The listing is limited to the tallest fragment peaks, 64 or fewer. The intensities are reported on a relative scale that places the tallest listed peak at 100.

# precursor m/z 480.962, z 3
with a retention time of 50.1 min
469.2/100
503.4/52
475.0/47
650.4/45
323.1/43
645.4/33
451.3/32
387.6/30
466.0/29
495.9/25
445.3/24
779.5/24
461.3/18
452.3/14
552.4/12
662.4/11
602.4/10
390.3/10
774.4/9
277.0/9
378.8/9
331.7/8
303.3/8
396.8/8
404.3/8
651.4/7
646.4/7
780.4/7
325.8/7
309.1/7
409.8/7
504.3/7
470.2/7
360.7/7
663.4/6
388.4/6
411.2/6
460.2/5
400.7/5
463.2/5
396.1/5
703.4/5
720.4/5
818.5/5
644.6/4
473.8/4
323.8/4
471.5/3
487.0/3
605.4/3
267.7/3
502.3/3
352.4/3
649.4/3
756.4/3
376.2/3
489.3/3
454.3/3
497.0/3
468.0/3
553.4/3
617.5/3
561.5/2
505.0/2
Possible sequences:
* [TMTpro]-EDLRATK[TMTpro] (more likely than not, 75%)
* [TMTpro]-GQTARATK[TMTpro] (less likely, 20%)
More than one sequence is compatible with the scan.
Annotation (best match): y2^2+ 277.0; y4^2+ 390.3; b5^2+ 445.3; y1 451.3; precursor-H2O^3+ 475.0; b6^2+ 495.9; y2 552.4; y2 M+1 553.4; y3-H2O 605.4; b3 662.4; y4 779.5; y4 M+1 780.4; b4 818.5

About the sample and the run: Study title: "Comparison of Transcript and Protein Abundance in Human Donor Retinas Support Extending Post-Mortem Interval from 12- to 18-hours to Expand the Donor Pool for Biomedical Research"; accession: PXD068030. The sample originates from Homo sapiens. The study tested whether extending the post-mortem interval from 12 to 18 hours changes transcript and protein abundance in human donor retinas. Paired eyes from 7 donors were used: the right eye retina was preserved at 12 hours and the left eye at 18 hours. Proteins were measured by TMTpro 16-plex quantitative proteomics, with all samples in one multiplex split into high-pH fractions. Sample details: material: retina (macular punch inferior to fovea); mixed in multiplex: post-mortem interval 12 h and 18 h, 7 donors; fraction: high pH fraction 29% acetonitrile. Protein digestion was performed with trypsin. How were the spectra acquired? On Orbitrap Eclipse, using CID. MS2 resolution: low (0.5 m/z tolerance).